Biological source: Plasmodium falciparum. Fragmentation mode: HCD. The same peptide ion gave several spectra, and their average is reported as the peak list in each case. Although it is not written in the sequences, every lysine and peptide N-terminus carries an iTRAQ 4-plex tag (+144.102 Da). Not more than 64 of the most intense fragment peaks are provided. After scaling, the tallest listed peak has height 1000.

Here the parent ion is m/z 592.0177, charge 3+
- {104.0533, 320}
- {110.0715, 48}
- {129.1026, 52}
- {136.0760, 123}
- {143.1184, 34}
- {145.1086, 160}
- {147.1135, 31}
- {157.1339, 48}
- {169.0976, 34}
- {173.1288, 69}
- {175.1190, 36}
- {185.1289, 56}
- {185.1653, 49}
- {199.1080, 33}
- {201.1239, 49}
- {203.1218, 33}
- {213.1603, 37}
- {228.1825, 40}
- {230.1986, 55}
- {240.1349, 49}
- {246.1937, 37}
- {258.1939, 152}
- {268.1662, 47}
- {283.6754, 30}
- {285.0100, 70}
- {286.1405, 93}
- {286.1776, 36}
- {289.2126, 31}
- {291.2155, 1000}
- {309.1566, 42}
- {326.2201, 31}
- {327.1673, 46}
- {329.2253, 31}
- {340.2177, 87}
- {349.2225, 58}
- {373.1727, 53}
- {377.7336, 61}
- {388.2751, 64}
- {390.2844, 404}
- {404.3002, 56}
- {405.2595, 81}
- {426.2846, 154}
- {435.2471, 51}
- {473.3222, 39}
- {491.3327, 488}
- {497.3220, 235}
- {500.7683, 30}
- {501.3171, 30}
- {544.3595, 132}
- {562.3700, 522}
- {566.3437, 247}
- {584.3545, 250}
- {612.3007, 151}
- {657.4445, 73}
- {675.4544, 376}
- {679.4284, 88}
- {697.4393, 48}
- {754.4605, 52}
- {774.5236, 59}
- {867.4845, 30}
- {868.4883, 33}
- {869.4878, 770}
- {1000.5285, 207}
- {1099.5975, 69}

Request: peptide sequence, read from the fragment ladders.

For the precursor at m/z 592.0177 in charge state 3+, the neutral mass is 1773.031 Da.

The y series goes from the C-terminus, and its starting value is water plus a proton (19.018):
y1 291.2155: +272.1977 = K(+144.10)
y2 390.2844: +99.0689 = V
y3 491.3327: +101.0483 = T
y4 562.3700: +71.0373 = A
y5 675.4544: +113.0844 = L/I
y6 774.5236: +99.0692 = V
Final y -> MH+: 999.51 = a stretch of undetermined residues

b series from the N-terminal end, starting value H+ (1.007):
b1 258.1939: +257.1866 = L/I with the terminal +144.10
b3 426.2846: +168.0907 = possibly A + P
b4 497.3220: +71.0374 = A
b5 584.3545: +87.0325 = S
b6 697.4393: +113.0848 = L/I
b7 754.4605: +57.0212 = G
b8 869.4878: +115.0273 = D
b9 1000.5285: +131.0407 = M
b10 1099.5975: +99.0690 = V

Putting the steps together: L{168.0907}ASLGDMVLATVK. This is not a full sequence. Any L could be I.

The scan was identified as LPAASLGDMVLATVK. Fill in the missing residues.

168.0907 = PA (calculated 168.090)
Peptide mass: 1773.031 Da (calculated).

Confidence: 99%
Assignments: {"y1": 291.22, "b8": 869.49, "y4": 562.37, "y3": 491.33, "y2": 390.28, "y5": 675.45, "imm(M)": 104.05, "b5": 584.35, "b5-18": 566.34, "b4": 497.32, "b9": 1000.53, "tag ion": 145.11, "b3": 426.28, "b1": 258.19, "y4-18": 544.36, "int. LGD": 286.14, "b6-18": 679.43, "y5-18": 657.44, "b10": 1099.60, "int. SL-28": 173.13, "y6": 774.52, "int. LA": 185.13, "a1": 230.20, "int. SLGD": 373.17, "b7": 754.46, "int. SL": 201.12, "int. PAA": 240.13, "int. VL-28": 185.17, "b6": 697.44, "int. LA-28": 157.13, "int. LAT-18": 268.17, "int. PAAS": 327.17, "y3-18": 473.32, "int. VL": 213.16, "int. LAT": 286.18, "int. PA": 169.10, "y5-18^2": 329.23}